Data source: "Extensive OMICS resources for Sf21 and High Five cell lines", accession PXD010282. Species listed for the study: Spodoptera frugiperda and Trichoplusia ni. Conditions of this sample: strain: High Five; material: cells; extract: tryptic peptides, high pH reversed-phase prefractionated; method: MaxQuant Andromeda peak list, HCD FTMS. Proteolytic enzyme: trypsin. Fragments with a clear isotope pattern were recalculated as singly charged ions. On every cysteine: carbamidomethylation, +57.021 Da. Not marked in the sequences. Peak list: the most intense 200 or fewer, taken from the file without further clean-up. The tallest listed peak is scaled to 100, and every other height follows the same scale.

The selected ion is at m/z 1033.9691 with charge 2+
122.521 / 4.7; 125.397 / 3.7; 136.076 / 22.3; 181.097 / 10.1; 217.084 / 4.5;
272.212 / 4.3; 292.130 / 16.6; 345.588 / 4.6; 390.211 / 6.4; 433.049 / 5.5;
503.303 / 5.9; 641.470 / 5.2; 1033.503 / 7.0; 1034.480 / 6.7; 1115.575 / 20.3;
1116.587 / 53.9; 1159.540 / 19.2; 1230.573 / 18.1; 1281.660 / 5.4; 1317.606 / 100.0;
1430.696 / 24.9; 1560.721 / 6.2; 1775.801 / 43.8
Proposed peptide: YQSEEISASYNEYISQR [0.90]
PTMs: none; Chemical formula: C89H131N23O34; Calculated monoisotopic mass: 2065.9229 Da; Share of listed intensity explained: 66%; Bonds covered: 7 of 16; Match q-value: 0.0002; Taxon: Trichoplusia ni; Measured neutral mass: 2065.924 Da
Fragment ions:
ion	m/z
y11	1317.606
y15	1775.801
y12	1430.696
imm Y	136.076
y9	1159.540
y10	1230.573
b2	292.130
y3	390.211
y4	503.303
internal-SE	217.084